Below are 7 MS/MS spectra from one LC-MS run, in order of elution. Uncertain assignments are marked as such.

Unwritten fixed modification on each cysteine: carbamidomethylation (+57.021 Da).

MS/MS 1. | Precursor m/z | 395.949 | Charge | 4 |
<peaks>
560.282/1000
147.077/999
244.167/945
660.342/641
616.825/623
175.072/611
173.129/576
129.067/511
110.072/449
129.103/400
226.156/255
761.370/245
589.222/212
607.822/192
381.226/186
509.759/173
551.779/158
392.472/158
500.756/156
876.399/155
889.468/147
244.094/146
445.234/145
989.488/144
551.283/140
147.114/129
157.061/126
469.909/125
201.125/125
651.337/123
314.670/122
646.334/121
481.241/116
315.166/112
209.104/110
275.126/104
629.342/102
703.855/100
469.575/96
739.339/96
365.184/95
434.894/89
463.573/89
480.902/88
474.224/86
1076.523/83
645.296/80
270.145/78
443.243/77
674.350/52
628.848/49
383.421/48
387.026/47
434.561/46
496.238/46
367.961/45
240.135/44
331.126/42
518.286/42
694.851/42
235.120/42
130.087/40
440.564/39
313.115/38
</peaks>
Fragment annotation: y1 (147.114), y2 (244.167), y3 (381.226), y4 (518.286), y6 (761.370), y7 (889.468), y7²⁺ (445.234), y8²⁺ (509.759), y9²⁺ (560.282), y10²⁺ (616.825), y11²⁺ (660.342), y11³⁺ (440.564), y12²⁺ (703.855), y12³⁺ (469.575), b2 (175.072), y1-H2O (129.103), y1-NH3 (130.087), y2-H2O (226.156), y5-NH3²⁺ (315.166), y8-H2O²⁺ (500.756), y9-H2O²⁺ (551.283), y10-H2O²⁺ (607.822), y11-H2O²⁺ (651.337), y12-H2O²⁺ (694.851), b2-H2O (157.061), b3-H2O (244.094), b4-H2O (331.126), a2 (147.077), int SL-CO (173.129), int SL (201.125), int HP (235.120), int HH (275.126), int TEKD (474.224), imm. H (110.072), y12³⁺ isotope (469.909)
Call: SSSSLTEKDQHHPK [99%]
Monoisotopic mass: 1579.7590 Da | Organism: Homo sapiens | Order not fixed by the main ion series: D9-Q10

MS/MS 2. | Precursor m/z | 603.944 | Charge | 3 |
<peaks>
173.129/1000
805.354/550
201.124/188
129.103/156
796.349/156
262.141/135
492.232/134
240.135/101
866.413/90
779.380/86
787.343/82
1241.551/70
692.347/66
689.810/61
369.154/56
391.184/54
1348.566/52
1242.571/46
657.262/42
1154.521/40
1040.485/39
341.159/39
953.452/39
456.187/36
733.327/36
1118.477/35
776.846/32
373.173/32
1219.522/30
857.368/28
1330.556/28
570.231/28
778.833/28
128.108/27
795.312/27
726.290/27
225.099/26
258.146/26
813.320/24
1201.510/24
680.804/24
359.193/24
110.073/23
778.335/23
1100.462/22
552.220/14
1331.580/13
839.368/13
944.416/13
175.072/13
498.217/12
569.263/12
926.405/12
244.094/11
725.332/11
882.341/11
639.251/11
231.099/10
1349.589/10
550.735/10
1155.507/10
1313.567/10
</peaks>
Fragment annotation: y2 (262.141), y3 (391.184), y4 (492.232), y6 (692.347), y7 (779.380), y8 (866.413), y9 (953.452), y10 (1040.485), y11 (1154.521), y12 (1241.551), y13²⁺ (689.810), y14²⁺ (733.327), y15²⁺ (776.846), y16²⁺ (805.354), b2 (201.124), b3 (258.146), b10 (944.416), b12 (1118.477), y3-H2O (373.173), y13-H2O²⁺ (680.804), y16-H2O²⁺ (796.349), b3-H2O (240.135), b9-H2O (839.368), b10-H2O (926.405), b12-H2O (1100.462), b12-H2O²⁺ (550.735), a2 (173.129), int SS (175.072), int SH (225.099), int TE (231.099), int TEK (359.193), int GSSH (369.154), imm. H (110.073)
Call: SLGSSHSNSSSSSLTEKD [99%]
Monoisotopic mass: 1808.8024 Da | Organism: Homo sapiens | Order not fixed by the main ion series: S1-L2, S13-L14, K17-D18

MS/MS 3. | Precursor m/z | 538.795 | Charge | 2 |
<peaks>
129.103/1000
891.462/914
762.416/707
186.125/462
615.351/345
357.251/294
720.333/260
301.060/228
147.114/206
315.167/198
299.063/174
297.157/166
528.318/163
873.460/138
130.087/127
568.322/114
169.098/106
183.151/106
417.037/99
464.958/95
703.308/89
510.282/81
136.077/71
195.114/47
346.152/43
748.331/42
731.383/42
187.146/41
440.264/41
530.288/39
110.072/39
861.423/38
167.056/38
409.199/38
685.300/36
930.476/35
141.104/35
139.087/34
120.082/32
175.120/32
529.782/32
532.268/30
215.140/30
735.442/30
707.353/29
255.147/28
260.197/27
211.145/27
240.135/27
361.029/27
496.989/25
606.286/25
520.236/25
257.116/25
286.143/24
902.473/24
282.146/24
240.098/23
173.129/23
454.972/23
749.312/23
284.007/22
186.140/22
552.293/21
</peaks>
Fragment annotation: y1 (147.114), y2 (260.197), y3 (357.251), y5 (528.318), y6 (615.351), y7 (762.416), y8 (891.462), y9²⁺ (510.282), b2 (186.125), b3 (315.167), b6 (606.286), b7 (720.333), b8²⁺ (409.199), b9 (930.476), y1-H2O (129.103), y1-NH3 (130.087), y8-H2O (873.460), b2-NH3 (169.098), b3-H2O (297.157), b7-NH3 (703.308), a9 (902.473), parent-H2O²⁺ (529.782), int PI-CO (183.151), int PI (211.145), imm. F (120.082), parent-H2O²⁺ isotope (530.288)
Call: GKEFSGNPIK [99%]
Monoisotopic mass: 1075.5662 Da | Organism: Homo sapiens | Order not fixed by the main ion series: none

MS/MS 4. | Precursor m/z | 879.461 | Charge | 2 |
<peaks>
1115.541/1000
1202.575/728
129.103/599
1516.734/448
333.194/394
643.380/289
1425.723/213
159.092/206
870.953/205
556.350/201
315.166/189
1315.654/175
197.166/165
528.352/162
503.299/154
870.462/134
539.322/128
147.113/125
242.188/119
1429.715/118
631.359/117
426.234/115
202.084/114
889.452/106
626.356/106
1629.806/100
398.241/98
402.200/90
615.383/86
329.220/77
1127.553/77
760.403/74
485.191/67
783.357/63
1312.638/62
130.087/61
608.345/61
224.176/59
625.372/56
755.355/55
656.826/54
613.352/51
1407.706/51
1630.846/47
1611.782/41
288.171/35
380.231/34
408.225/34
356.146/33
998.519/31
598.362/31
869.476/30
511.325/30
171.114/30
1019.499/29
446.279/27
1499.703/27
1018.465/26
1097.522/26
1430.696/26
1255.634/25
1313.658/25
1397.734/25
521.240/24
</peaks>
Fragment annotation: y1 (147.113), y2 (333.194), y3 (446.279), y4 (503.299), y5 (631.359), y6 (760.403), y7 (889.452), y9 (1115.541), y10 (1202.575), y11 (1315.654), y12 (1429.715), y13 (1516.734), y14 (1629.806), b2 (242.188), b3 (329.220), b5 (556.350), b6 (643.380), b8 (869.476), b9 (998.519), b10 (1127.553), b11 (1255.634), b12 (1312.638), b12²⁺ (656.826), b13 (1425.723), y1-H2O (129.103), y1-NH3 (130.087), y9-H2O (1097.522), y13-NH3 (1499.703), b2-H2O (224.176), b4-NH3 (426.234), b5-NH3 (539.322), b6-H2O (625.372), b6-NH3 (626.356), b13-H2O (1407.706), a5 (528.352), a6 (615.383), a13 (1397.734), parent-H2O²⁺ (870.462), parent-NH3²⁺ (870.953), int GL (171.114), int SN (202.084), int ISN (315.166), int PEE (356.146), int SNLS (402.200), int PEEE (485.191), imm. W (159.092)
Call: KISNLSPEEEQGLWK [99%]
Monoisotopic mass: 1756.8996 Da | Organism: Homo sapiens | Order not fixed by the main ion series: P7-E8

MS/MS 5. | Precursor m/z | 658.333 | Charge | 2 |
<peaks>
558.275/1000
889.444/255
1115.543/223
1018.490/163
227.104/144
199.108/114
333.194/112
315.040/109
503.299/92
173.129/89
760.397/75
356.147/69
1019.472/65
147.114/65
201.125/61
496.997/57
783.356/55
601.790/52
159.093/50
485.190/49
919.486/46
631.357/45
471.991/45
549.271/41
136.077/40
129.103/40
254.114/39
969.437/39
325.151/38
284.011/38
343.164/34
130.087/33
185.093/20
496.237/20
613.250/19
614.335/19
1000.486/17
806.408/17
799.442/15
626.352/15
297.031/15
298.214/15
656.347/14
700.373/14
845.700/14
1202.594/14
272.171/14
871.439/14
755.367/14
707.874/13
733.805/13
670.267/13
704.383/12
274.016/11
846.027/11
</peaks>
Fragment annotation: y1 (147.114), y2 (333.194), y4 (503.299), y5 (631.357), y6 (760.397), y7 (889.444), y8 (1018.490), y9 (1115.543), y9²⁺ (558.275), y10²⁺ (601.790), b2 (201.125), y1-H2O (129.103), y1-NH3 (130.087), y5-NH3 (614.335), y7-H2O (871.439), y8-H2O (1000.486), y9-H2O²⁺ (549.271), a2 (173.129), int SP (185.093), int PE-CO (199.108), int PE (227.104), int PEE (356.147), int PEEE (485.190), int PEEEQ (613.250), int PEEEQG (670.267), imm. W (159.093)
Call: LSPEEEQGLWK [99%]
Monoisotopic mass: 1314.6456 Da | Organism: Homo sapiens | Order not fixed by the main ion series: G8-L9

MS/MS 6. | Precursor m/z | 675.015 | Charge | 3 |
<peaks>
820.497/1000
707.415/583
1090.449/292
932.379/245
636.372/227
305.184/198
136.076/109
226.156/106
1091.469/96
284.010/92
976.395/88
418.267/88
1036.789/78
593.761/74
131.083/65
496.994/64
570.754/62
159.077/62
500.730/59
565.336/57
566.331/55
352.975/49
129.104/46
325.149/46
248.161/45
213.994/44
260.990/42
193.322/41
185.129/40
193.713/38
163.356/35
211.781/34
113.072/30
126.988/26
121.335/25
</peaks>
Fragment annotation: y2 (248.161), y3 (305.184), y4 (418.267), y5 (565.336), y6 (636.372), y7 (707.415), y8 (820.497), b7 (976.395), b8 (1090.449), y1-H2O (129.104), b9-NH3²⁺ (593.761), int GT-CO (131.083), int GT (159.077), int IA (185.129), int KP (226.156), imm. Y (136.076)
Call: [Acetyl]-PKPCQYCNIIAAFIGTK [99%]
Monoisotopic mass: 2022.0067 Da | Organism: Homo sapiens | Order not fixed by the main ion series: P1-C7, T16-K17

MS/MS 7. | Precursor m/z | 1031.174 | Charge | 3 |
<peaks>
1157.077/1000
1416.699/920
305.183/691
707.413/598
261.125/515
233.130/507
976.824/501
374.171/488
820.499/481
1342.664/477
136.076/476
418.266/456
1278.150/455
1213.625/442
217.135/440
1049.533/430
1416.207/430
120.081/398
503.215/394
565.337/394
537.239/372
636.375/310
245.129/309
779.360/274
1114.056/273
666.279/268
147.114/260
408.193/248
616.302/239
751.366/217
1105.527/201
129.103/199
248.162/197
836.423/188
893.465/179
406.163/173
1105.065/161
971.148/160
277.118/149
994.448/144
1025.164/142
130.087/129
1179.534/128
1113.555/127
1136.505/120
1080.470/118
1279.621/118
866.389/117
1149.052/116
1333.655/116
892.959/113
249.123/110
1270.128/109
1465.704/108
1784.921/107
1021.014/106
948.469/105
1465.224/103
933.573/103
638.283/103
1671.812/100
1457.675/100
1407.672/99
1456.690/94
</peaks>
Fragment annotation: y16²⁺ (1021.014), y17²⁺ (1049.533), y18²⁺ (1113.555), y19²⁺ (1157.077), y20²⁺ (1213.625), y21²⁺ (1278.150), y22²⁺ (1342.664), y23²⁺ (1416.207), b2 (261.125), b3 (408.193), b4 (537.239), b5 (666.279), b6 (779.360), b7 (866.389), b8 (994.448), b10 (1179.534), y15-NH3²⁺ (948.469), y22-H2O²⁺ (1333.655), y23-NH3²⁺ (1407.672), a2 (233.130), a5 (638.283), a6 (751.366), parent-H2O³⁺ (1025.164), int PF-CO (217.135), int PF (245.129), int FE-CO (249.123), int FE (277.118), int PFE (374.171), int FEE (406.163), int PFEE (503.215), int PFEEL (616.302), imm. F (120.081), imm. Y (136.076), y18²⁺ isotope (1114.056), y23²⁺ isotope (1416.699)
Call: YPFEELSQGQQ[Deamidated]LCKECRIAHPIVKC [70%]; YPFEELSQGQ[Deamidated]QLCKECRIAHPIVKC [15%]
Organism: Homo sapiens

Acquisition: Biological source: Homo sapiens. Precursor fragmentation: HCD.